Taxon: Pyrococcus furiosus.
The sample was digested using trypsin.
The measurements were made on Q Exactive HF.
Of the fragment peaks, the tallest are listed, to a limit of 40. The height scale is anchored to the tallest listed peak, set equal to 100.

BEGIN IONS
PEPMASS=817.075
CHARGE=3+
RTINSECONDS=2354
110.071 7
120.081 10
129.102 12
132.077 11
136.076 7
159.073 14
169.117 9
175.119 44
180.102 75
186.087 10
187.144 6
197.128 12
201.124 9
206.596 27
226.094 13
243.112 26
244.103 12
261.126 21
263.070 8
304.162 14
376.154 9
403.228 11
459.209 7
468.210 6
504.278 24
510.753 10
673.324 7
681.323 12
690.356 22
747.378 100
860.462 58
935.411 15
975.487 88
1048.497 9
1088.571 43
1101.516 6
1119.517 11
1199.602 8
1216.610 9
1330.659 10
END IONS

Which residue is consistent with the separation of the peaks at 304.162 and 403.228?
The difference is 99.066, which corresponds to valine (V), residue mass 99.068.

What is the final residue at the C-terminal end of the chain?
R, arginine.

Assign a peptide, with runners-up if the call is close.
- IM[+15.9949]DSNKETLANQLDIGWTVER - firm, 99%

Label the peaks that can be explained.
* 175.119 = y1
* 304.162 = y2
* 403.228 = y3
* 504.278 = y4
* 690.356 = y5
* 747.378 = y6
* 860.462 = y7
* 975.487 = y8
* 1088.571 = y9
* 261.126 = b2
* 376.154 = b3
* 935.411 = b8
* 468.210 = b8(2+)
* 1048.497 = b9
* 681.323 = b12(2+)
* 673.324 = y5-NH3
* 1199.602 = y10-NH3
* 197.128 = b2-CH4SO
* 459.209 = b8-H2O(2+)
* 1101.516 = b10-H2O
* 186.087 = int AN
* 201.124 = int TV
* 263.070 = int M[+15.9949]D

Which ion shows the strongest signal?
The m/z 747.378 peak is y6, meaning the last 6 residues (GWTVER), charge 1+.

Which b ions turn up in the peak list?
b2, b3, b8, b9 and b12.

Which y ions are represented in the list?
y1, y2, y3, y4, y5, y6, y7, y8 and y9.

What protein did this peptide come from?
DNA-directed RNA polymerase subunit Rpo1N (rpoA1, A0A5C0XPL7), residues 394 to 414; the same sequence is also encoded elsewhere (other genes: 1).